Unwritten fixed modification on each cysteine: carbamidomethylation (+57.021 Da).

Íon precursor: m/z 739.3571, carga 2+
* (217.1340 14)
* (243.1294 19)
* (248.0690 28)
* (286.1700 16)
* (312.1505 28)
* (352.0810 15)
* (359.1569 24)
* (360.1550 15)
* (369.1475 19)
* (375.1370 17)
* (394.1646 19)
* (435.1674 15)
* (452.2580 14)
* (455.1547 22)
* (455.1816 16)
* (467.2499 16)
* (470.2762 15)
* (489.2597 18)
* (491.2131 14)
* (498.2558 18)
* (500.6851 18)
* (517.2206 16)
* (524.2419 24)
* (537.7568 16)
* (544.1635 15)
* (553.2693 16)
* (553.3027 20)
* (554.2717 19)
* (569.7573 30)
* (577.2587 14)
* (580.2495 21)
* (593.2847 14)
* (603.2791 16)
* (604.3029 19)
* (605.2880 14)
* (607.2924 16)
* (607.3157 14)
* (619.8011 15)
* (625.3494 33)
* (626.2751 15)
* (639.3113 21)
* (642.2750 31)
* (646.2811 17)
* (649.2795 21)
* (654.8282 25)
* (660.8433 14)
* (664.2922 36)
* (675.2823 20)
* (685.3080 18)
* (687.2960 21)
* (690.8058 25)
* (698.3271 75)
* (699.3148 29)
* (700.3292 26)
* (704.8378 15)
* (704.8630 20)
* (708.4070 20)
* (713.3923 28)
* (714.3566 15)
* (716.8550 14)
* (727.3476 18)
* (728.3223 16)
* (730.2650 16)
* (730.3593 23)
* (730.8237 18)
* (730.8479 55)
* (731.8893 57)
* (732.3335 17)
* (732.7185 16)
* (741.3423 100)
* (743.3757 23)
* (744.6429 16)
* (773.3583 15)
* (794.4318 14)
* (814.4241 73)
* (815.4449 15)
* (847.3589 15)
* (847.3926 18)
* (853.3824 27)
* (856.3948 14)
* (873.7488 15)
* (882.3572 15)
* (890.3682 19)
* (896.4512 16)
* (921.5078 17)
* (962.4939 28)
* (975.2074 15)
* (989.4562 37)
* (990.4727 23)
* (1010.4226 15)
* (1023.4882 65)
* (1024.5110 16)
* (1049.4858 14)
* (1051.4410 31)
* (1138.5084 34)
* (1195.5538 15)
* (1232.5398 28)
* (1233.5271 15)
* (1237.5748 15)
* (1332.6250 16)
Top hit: KDDGTFPLDNEVK
ID confidence: 0.99
Lower-ranked matches: nothing close
PTMs: none | Molecular formula: C64H100N16O24 | Explained intensity: 16% | Backbone bonds with an ion: 6 of 12 | Protein: DEP domain-containing mTOR-interacting protein (DEPTOR, Q8TB45) | Position in protein: 119-131 | Species: Homo sapiens | Order not fixed by the main ion series: K1-D3, G4-T5, P7-L8, N10-E11, V12-K13
Peak labels: 489.2597 y4, 604.3029 y5, 814.4241 y7, 359.1569 b3, 517.2206 b5, 664.2922 b6, 989.4562 b9, 1232.5398 b11, 646.2811 b6-18, 730.3593 parent-18^2, 730.8479 parent-17^2

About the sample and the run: The sample was obtained from Homo sapiens. Experimental condition: material: esophagogastric junction tissue. Proteolysis was carried out with trypsin. MS/MS acquired on autoflex.